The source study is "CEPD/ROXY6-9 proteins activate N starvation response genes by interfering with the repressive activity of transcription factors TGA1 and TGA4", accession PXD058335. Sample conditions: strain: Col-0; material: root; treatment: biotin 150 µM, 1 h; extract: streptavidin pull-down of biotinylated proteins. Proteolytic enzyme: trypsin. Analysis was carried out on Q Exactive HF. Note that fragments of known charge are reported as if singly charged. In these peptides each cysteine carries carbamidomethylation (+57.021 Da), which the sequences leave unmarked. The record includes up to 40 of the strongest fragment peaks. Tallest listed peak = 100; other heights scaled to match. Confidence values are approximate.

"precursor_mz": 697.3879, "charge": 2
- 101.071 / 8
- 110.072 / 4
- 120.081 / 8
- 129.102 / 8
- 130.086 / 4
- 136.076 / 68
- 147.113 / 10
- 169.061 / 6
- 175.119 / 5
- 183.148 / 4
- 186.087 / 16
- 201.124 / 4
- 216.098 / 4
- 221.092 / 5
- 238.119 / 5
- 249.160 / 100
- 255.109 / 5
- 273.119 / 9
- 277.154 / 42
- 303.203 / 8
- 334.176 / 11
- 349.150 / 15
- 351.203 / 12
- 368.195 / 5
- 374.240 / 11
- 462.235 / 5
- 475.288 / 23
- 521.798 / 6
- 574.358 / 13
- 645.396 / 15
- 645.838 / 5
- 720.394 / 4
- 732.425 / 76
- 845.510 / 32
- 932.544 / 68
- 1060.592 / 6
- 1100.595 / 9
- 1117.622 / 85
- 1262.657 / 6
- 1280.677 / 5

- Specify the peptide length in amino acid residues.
  14 amino acid residues.

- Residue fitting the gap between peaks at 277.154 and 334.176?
  The observed gap, 57.022, agrees with the residue mass of glycine (G), 57.021.

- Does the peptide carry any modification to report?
  No modifications to list.

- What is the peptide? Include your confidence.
  1) LYGQSISAVTAGVK (prob. 99%)

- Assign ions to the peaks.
  - imm(Q), 101.071
- y(1)-H2O+, 129.102
- y(1)-NH3+, 130.086
- imm(Y), 136.076
- y(1)+, 147.113
- int(GQ), 186.087
- int(SI), 201.124
- int(QS), 216.098
- int(YG), 221.092
- a(2)+, 249.160
- int(GQS-H2O), 255.109
- int(GQS), 273.119
- b(2)+, 277.154
- y(3)+, 303.203
- b(3)+, 334.176
- int(YGQ), 349.150
- y(4)+, 374.240
- b(4)+, 462.235
- y(5)+, 475.288
- y(11)-H2O++, 521.798
- y(6)+, 574.358
- y(7)+, 645.396
- y(8)+, 732.425
- y(9)+, 845.510
- y(10)+, 932.544
- y(11)+, 1060.592
- y(12)-NH3+, 1100.595
- y(12)+, 1117.622
- y(13)+, 1280.677